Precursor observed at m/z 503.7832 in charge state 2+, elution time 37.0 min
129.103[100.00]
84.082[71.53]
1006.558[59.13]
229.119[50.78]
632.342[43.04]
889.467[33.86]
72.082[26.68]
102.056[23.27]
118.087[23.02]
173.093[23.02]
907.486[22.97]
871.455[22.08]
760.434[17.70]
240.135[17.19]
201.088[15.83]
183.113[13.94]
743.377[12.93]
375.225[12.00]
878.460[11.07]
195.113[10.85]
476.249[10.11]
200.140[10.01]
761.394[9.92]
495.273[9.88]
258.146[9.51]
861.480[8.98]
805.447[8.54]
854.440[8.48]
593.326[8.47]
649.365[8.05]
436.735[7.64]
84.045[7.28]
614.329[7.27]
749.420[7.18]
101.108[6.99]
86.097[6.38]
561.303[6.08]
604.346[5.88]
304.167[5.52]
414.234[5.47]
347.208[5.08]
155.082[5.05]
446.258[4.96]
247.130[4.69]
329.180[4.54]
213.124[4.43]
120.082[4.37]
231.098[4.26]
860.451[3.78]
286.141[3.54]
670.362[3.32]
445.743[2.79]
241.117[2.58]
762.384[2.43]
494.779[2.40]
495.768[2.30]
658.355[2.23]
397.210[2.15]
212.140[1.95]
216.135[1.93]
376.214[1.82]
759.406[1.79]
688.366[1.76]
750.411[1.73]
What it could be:
1. KEGVFAKEV (99%)
Modifications: none
Molecular formula: C46H75N11O14
Precursor mass error: +2.3 ppm
Cleavages seen: 7 of 8
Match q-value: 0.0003
Protein match: Fatty acid synthase (FASN, P49327)
Species: Homo sapiens
Observed mass: 1005.552 Da
Ion assignments: [(118.09, "y1"), (247.13, "y2"), (375.23, "y3"), (446.26, "y4"), (593.33, "y5"), (749.42, "y7"), (878.46, "y8"), (258.15, "b2"), (414.23, "b4"), (561.30, "b5"), (632.34, "b6"), (760.43, "b7"), (889.47, "b8"), (229.12, "y2-H2O"), (860.45, "y8-H2O"), (240.14, "b2-H2O"), (241.12, "b2-NH3"), (397.21, "b4-NH3"), (614.33, "b6-H2O"), (871.46, "b8-H2O"), (436.74, "b8-NH3^2"), (101.11, "a1"), (604.35, "a6"), (861.48, "a8"), (494.78, "precursor-H2O^2"), (495.27, "precursor-NH3^2"), (1006.56, "precursor"), (200.14, "AK internal"), (286.14, "EGV internal"), (304.17, "GVF internal"), (329.18, "AKE internal"), (347.21, "FAK internal"), (476.25, "FAKE internal"), (72.08, "imm. V"), (84.05, "imm. E-H2O"), (84.08, "imm. K-NH3"), (102.06, "imm. E"), (120.08, "imm. F")]

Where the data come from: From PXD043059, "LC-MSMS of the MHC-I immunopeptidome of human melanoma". The sample was prepared from Homo sapiens. These peptides were analyzed without prior protease digestion. The spectra were recorded on orbitrap.